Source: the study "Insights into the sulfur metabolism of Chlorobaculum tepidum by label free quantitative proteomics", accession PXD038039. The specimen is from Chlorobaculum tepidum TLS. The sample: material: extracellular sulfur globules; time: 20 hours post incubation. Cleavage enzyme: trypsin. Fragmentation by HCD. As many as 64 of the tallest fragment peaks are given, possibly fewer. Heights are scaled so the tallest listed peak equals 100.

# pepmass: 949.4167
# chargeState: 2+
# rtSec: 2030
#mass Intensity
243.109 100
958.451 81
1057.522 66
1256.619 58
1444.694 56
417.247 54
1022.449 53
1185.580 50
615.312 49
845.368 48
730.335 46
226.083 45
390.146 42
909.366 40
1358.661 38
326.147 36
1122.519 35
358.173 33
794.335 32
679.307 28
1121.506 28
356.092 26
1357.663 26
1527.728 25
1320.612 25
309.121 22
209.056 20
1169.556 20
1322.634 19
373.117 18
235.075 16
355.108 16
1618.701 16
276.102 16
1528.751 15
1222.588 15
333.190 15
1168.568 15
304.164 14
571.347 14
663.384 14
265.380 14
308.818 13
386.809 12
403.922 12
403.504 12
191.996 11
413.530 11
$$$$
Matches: {"NQM[Oxidation]STAQVLDDM[Oxidation]DLER": "99%"}
Formula: C74H124N22O32S2
Mass error: -0.3 ppm
Matched intensity: 73%
Bond coverage: 10 of 15
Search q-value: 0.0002
Source protein: Elongation factor 4 (lepA, Q8KCH0)
Residues whose order the peaks leave open: N1-Q2, S4-T5, A6-Q7, M12-D13, E15-R16
Marked peaks: 226.08 b2-NH3, 243.11 b2, 304.16 y2, 326.15 b3-CH4SO, 373.12 b3-NH3, 390.15 b3, 417.25 y3, 615.31 y5-CH4SO, 679.31 y5, 730.34 y6-CH4SO, 794.34 y6, 845.37 y7-CH4SO, 909.37 y7, 958.45 y8-CH4SO, 1022.45 y8, 1057.52 y9-CH4SO, 1121.51 y9, 1122.52 y9 M+1, 1185.58 y10-CH4SO, 1256.62 y11-CH4SO, 1320.61 y11, 1357.66 y12-CH4SO, 1358.66 y12-CH4SO M+1, 1444.69 y13-CH4SO